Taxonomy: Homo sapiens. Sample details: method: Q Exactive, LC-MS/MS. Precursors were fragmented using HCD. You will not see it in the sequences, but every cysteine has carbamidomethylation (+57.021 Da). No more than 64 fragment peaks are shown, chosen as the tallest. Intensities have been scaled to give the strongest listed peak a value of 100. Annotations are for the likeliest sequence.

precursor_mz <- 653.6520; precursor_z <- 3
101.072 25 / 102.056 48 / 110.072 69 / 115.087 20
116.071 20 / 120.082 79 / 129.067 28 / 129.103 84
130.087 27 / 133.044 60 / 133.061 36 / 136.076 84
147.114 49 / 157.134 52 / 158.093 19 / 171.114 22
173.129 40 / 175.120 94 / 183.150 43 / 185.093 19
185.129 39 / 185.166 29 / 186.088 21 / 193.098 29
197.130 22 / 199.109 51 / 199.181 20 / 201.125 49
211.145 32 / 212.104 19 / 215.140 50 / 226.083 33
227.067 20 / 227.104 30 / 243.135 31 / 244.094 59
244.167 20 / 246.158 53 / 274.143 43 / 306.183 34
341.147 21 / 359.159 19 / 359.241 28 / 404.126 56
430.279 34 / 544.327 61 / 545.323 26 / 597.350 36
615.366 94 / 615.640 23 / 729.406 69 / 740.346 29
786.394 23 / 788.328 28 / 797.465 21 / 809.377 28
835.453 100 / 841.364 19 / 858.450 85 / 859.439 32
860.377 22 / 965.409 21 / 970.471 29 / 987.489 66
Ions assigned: y6 at 615.366; y1 at 175.120; y8 at 858.450; y7 at 729.406; y9 at 987.489; y5 at 544.327; immonium C(cam) at 133.044; b2 at 244.094; b3 at 404.126; y2 at 246.158; immonium E at 102.056; y4 at 430.279; b2-H2O at 226.083; y9-NH3 at 970.471; y3 at 359.241; b7 at 788.328; immonium Q at 101.072; b2-NH3 at 227.067; b8-H2O at 841.364; y1-NH3 at 158.093
Peptide call: DQCPSSLAIQ(+0.98)ENANALAR
Confidence: 98%
Other candidates: none in contention
Modified residues: deamidation on Q10 | Formula: C79H131N25O31S | Explained intensity: 38% | Protein: Fructose-bisphosphate aldolase B (ALDOB, P05062) | Residues: 156-173 | Protein's organism: Homo sapiens | Residues whose order the peaks leave open: D1-Q2, P4-L7, A8-I9